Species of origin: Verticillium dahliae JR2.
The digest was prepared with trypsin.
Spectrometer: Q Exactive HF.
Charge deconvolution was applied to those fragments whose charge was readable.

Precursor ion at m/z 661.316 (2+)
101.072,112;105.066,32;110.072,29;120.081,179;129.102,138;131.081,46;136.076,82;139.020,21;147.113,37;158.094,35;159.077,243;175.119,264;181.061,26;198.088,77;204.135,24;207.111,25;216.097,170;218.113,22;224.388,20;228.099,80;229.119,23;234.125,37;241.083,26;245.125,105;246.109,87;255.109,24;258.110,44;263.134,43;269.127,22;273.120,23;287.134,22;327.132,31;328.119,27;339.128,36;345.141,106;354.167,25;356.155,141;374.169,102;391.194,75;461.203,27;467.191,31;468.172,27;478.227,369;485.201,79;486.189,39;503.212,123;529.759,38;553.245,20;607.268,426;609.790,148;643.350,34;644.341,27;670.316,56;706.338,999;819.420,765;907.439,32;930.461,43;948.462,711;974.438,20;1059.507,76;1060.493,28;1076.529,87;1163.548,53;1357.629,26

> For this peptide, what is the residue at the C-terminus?
Arginine (R).

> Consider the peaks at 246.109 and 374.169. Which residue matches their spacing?
The gap amounts to 128.060; the matching residue is glutamine (Q) at residue mass 128.059.

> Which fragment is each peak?
y1 +R = 175.119; y3 +SE = 391.194; y4 +S = 478.227; y5 +E = 607.268; y6 +V = 706.338; y7 +I = 819.420; y8 +E = 948.462; y9 +Q = 1076.529; y10 +S = 1163.548; b2 +TG = 159.077; b3 +S = 246.109; b4 +Q = 374.169; b5 +E = 503.212; y1-NH3 = 158.094; y2-NH3 = 287.134; y4-NH3 = 461.203; y8-H2O = 930.461; y9-NH3 = 1059.507; y9-H2O++ = 529.759; b3-H2O = 228.099; b4-H2O = 356.155; b5-H2O = 485.201; b5-NH3 = 486.189; a2 = 131.081; a3 = 218.113; int(SQ-H2O) = 198.088; int(SQ) = 216.097; int(VE) = 229.119; int(GSQ-H2O) = 255.109; int(QE) = 258.110; int(GSQ) = 273.120; int(SQE-H2O) = 327.132; int(SQE) = 345.141; imm Q = 101.072

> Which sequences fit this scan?
TGSQEIVESSER
Conf.: confident

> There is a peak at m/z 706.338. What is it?
The ion y6 gives the peak at m/z 706.338; it corresponds to the last 6 residues (VESSER), charge 1+.

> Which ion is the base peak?
m/z 706.338 is labelled y6, which refers to the last 6 residues (VESSER), charge 1+.

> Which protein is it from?
NIMA-interacting protein TinC (BJF96_g4267, A0A2J8D4H3), residues 432 to 443.

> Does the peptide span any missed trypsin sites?
It has none.